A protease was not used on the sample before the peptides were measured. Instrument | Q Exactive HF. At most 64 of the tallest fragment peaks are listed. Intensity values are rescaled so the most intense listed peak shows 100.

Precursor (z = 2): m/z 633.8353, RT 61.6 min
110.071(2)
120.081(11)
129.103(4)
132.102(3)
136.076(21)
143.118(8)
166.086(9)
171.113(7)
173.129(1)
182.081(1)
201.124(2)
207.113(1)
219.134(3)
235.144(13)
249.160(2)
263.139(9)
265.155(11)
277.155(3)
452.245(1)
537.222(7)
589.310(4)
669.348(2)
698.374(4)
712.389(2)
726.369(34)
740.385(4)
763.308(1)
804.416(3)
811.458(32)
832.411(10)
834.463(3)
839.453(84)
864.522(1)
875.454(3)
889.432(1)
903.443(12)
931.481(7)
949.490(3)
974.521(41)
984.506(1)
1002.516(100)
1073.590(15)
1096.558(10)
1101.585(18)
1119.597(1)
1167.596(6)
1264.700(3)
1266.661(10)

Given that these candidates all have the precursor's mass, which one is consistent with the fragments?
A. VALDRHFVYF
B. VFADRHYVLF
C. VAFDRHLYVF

Chosen: C (VAFDRHLYVF).

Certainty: 99%
Fragment matches: 110.071 immonium H, 120.081 immonium F, 136.076 immonium Y, 143.118 a2+, 166.086 y1+, 171.113 b2+, 235.144 internal YV-CO, 249.160 internal LY-CO, 263.139 internal YV, 265.155 y2+, 277.155 internal LY, 589.310 b5+, 698.374 a6+, 726.369 b6+, 811.458 a7+, 834.463 y6+, 839.453 b7+, 931.481 y7-H2O+, 949.490 y7+, 974.521 a8+, 984.506 b8-H2O+, 1002.516 b8+, 1073.590 a9+, 1096.558 y8+, 1101.585 b9+, 1167.596 y9+, 1266.661 parent+